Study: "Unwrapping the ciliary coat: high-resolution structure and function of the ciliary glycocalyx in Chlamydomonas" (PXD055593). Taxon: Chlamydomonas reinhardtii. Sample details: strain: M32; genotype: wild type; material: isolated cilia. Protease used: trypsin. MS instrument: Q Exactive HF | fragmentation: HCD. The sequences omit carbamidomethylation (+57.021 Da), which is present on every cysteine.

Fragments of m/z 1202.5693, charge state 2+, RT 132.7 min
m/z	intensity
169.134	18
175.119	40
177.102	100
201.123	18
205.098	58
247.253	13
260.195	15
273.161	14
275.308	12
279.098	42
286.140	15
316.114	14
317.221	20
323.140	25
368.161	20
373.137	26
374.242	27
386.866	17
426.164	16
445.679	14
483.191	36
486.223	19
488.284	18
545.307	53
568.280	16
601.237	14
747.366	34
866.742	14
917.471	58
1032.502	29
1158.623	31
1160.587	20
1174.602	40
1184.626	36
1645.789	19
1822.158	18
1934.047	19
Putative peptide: GFYDLYGEDALKDGISDGNGGLK
ID confidence: firm
Modified residues: none | Elemental formula: C106H158N26O38 | Theoretical neutral mass: 2403.1230 Da | Mass error: +0.4 ppm | Share of listed intensity explained: 64% | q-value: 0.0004 | Stretches of unproven order: G1-F2, L5-Y6, G7-L11, G14-I15, S16-D17, L22-K23
Matched peaks: 177.102 = a2 | 201.123 = internal IS | 205.098 = b2 | 260.195 = y2 | 279.098 = internal YD | 286.140 = internal DGI | 316.114 = internal EDA | 317.221 = y3 | 368.161 = b3 | 373.137 = internal GEDA | 374.242 = y4 | 426.164 = internal FYD | 483.191 = b4 | 488.284 = y5 | 545.307 = y6 | 747.366 = y8 | 917.471 = y10 | 1032.502 = y11 | 1160.587 = y12 | 1645.789 = y17